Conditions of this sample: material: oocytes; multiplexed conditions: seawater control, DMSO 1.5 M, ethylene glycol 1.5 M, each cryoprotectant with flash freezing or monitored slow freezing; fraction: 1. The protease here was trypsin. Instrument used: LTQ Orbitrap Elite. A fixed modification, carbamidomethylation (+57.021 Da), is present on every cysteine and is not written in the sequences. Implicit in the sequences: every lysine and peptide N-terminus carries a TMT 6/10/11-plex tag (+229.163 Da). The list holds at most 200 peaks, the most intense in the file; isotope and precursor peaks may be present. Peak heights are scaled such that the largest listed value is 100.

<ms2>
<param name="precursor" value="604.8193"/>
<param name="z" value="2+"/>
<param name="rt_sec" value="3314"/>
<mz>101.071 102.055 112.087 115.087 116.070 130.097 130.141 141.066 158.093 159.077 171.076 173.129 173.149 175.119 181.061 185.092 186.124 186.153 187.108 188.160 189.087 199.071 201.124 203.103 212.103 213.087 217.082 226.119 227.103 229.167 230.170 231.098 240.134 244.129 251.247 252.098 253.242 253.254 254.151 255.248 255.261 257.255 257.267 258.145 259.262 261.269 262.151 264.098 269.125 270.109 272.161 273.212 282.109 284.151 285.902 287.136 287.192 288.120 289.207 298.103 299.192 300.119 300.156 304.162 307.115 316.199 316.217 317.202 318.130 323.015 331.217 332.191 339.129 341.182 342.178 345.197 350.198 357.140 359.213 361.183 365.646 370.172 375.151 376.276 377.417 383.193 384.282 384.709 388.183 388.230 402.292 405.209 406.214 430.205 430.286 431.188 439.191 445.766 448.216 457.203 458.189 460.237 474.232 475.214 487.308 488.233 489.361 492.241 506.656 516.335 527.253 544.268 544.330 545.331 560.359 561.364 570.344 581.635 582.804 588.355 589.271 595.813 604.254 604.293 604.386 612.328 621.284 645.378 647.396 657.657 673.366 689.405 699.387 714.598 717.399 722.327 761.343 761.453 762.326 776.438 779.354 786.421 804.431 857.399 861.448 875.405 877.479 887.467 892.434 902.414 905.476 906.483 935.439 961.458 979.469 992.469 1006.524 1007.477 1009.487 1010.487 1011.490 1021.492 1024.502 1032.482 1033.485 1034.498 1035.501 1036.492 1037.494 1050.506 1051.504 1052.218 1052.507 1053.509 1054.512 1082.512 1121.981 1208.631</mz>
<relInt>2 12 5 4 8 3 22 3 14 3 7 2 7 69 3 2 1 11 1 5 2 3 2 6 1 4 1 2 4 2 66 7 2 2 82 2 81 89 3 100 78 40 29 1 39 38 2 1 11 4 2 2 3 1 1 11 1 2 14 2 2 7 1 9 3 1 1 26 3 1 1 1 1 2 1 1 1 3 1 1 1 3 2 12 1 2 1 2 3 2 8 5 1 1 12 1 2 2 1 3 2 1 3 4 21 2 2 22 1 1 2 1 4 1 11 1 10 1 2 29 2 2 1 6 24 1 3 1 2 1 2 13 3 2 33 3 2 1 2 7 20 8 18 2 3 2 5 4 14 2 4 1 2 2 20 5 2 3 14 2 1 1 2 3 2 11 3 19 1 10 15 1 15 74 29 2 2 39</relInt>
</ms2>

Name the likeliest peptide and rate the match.
SLGTESTER (confidence 0.99)

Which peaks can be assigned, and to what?
175.119 [y1], 304.162 [y2], 405.209 [y3], 492.241 [y4], 621.284 [y5], 722.327 [y6], 779.354 [y7], 892.434 [y8], 317.202 [b1], 430.286 [b2], 487.308 [b3], 588.355 [b4], 717.399 [b5], 804.431 [b6], 905.476 [b7], 158.093 [y1-NH3], 287.136 [y2-NH3], 388.183 [y3-NH3], 474.232 [y4-H2O], 475.214 [y4-NH3], 761.343 [y7-H2O], 762.326 [y7-NH3], 875.405 [y8-NH3], 570.344 [b4-H2O], 699.387 [b5-H2O], 786.421 [b6-H2O], 887.467 [b7-H2O], 289.207 [a1], 402.292 [a2], 560.359 [a4], 689.405 [a5], 776.438 [a6], 877.479 [a7], 595.813 [p-H2O 2+], 1208.631 [p], 254.151 [int(LGT-H2O)], 270.109 [int(GTE-H2O)], 272.161 [int(LGT)], 288.120 [int(GTE)], 300.119 [int(TES-H2O)], 318.130 [int(TES)], 375.151 [int(GTES)], 102.055 [immonium E], 112.087 [immonium R-NH3], 230.170 [intact tag], 130.141 [tag reporter], 406.214 [y3 isotope], 561.364 [a4 isotope], 906.483 [b7 isotope]

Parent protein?
Uncharacterized protein (MGAL_10B078246, A0A8B6HCY5), residues 228 to 236.

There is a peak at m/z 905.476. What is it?
m/z 905.476 corresponds to b7, i.e. the first 7 residues (SLGTEST), charge 1+.

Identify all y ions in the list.
y1, y2, y3, y4, y5, y6, y7 and y8.

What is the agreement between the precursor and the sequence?
theoretical_mz=604.8196; error=-0.6 ppm.